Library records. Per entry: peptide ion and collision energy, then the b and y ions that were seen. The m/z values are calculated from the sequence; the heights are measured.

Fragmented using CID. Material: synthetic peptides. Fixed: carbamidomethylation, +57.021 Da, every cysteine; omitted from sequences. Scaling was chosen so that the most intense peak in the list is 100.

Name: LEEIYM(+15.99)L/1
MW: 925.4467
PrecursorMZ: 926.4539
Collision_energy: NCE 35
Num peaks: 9
279.137 5 y2
372.177 13 b3
442.201 69 y3
485.261 11 b4
555.285 14 y4
648.324 54 b5
684.327 23 y5
795.359 100 b6
813.370 15 y6

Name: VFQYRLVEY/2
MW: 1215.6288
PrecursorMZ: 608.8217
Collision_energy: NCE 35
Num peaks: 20
182.081 8 y1
247.144 23 b2
311.124 19 y2
375.203 6 b3
404.229 1 b6++
410.192 4 y3
453.763 6 b7++
485.753 12 y7++
518.285 68 b8++
523.276 5 y4
538.266 3 b4
559.287 4 y8++
679.377 5 y5
694.367 10 b5
807.451 15 b6
842.441 18 y6
906.520 100 b7
970.499 25 y7
1035.562 41 b8
1117.568 1 y8

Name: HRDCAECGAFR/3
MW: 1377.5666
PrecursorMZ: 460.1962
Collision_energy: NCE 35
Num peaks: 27
147.587 1 b2++
175.119 5 y1
205.101 4 b3++
285.116 17 b4++
294.167 6 b2
305.642 18 y5++
320.635 42 b5++
322.187 16 y2
370.163 2 y6++
385.156 100 b6++
393.224 20 y3
409.194 8 b3
450.246 76 y4
465.171 3 b7++
485.697 4 y8++
493.682 14 b8++
529.201 17 b9++
543.211 2 y9++
569.225 8 b4
602.735 5 b10++
610.277 90 y5
621.261 13 y10++
640.262 17 b5
739.319 23 y6
769.305 17 b6
810.356 5 y7
970.387 2 y8

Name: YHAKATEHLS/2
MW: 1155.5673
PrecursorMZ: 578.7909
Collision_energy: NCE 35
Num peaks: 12
301.130 15 b2
356.193 1 y3
372.167 4 b3
469.728 14 b8++
497.259 5 y9++
526.270 100 b9++
657.320 3 y6
672.346 2 b6
785.415 4 y7
801.389 3 b7
856.452 14 y8
938.448 2 b8

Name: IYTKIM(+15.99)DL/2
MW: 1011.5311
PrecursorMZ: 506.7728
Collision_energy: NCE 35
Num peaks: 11
247.129 7 y2
277.155 30 b2
378.202 5 b3
394.164 5 y3
441.225 20 b7++
450.231 7 y7++
635.343 5 y5
736.391 100 y6
766.417 9 b6
881.444 7 b7
899.454 9 y7

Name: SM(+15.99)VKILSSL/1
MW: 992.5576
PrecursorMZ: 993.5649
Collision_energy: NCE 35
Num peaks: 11
334.143 18 b3
419.250 1 y4
462.238 15 b4
532.334 3 y5
575.322 73 b5
660.429 33 y6
688.406 100 b6
759.497 18 y7
775.438 66 b7
862.470 71 b8
906.533 1 y8

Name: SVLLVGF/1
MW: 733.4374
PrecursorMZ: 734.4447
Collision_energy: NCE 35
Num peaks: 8
300.192 17 b3
322.176 2 y3
413.276 29 b4
435.260 7 y4
512.344 100 b5
548.344 6 y5
569.366 49 b6
647.413 1 y6

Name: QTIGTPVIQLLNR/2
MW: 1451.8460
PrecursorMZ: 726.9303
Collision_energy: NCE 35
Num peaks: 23
230.114 3 b2
289.162 7 y2
343.198 2 b3
402.246 6 y3
476.801 8 y8++
501.267 8 b5
515.330 7 y4
527.324 1 y9++
555.835 2 y10++
612.377 7 y11++
643.389 19 y5
662.901 4 y12++
697.388 3 b7
756.473 16 y6
810.472 1 b8
855.541 3 y7
952.594 100 y8
1051.615 1 b10
1053.641 5 y9
1110.663 20 y10
1164.699 2 b11
1223.747 9 y11
1278.742 1 b12

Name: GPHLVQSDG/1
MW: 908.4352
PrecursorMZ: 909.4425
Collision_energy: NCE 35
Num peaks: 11
292.140 4 b3
405.224 17 b4
406.157 2 y4
504.293 57 b5
505.225 4 y5
618.309 3 y6
632.352 36 b6
719.383 40 b7
755.368 100 y7
834.410 70 b8
852.421 3 y8

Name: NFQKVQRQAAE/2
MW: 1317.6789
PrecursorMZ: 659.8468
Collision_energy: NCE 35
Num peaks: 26
219.098 4 y2
262.119 9 b2
290.135 2 y3
373.203 11 b6++
390.177 25 b3
401.214 1 y7++
418.193 4 y4
451.254 7 b7++
465.262 2 y8++
515.283 10 b8++
518.272 8 b4
529.291 30 y9++
550.802 33 b9++
574.294 32 y5
586.320 100 b10++
602.825 36 y10++
617.341 43 b5
702.353 45 y6
745.399 12 b6
801.421 56 y7
901.500 18 b7
929.516 49 y8
1029.559 3 b8
1057.575 10 y9
1100.596 5 b9
1171.633 2 b10

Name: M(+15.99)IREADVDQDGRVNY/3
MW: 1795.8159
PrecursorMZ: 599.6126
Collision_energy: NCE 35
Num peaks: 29
182.081 3 y1
261.127 2 b2
296.124 6 y2
366.671 2 b6++
395.193 5 y3
416.205 6 b7++
417.228 6 b3
426.204 8 y7++
473.719 17 b8++
483.717 10 y8++
533.252 7 y9++
537.748 17 b9++
546.270 3 b4
551.294 10 y4
590.765 4 y10++
608.315 14 y5
617.308 2 b5
623.772 1 b11++
701.823 15 b12++
723.342 15 y6
732.334 7 b6
751.357 49 b13++
768.856 7 y13++
808.378 100 b14++
825.398 18 y14++
831.403 13 b7
851.401 5 y7
946.430 7 b8
966.428 3 y8

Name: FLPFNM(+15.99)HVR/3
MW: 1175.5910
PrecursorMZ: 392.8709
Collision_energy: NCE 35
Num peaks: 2
261.160 15 b2
458.727 100 y7++

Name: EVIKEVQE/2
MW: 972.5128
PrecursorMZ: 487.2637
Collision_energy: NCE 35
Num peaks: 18
148.060 27 y1
229.118 9 b2
276.119 35 y2
300.174 1 b5++
342.202 2 b3
349.708 1 b6++
373.208 8 y6++
375.187 5 y3
413.737 14 b7++
422.742 100 y7++
470.297 15 b4
504.230 7 y4
599.340 3 b5
632.325 39 y5
698.408 14 b6
745.409 18 y6
826.467 19 b7
844.477 3 y7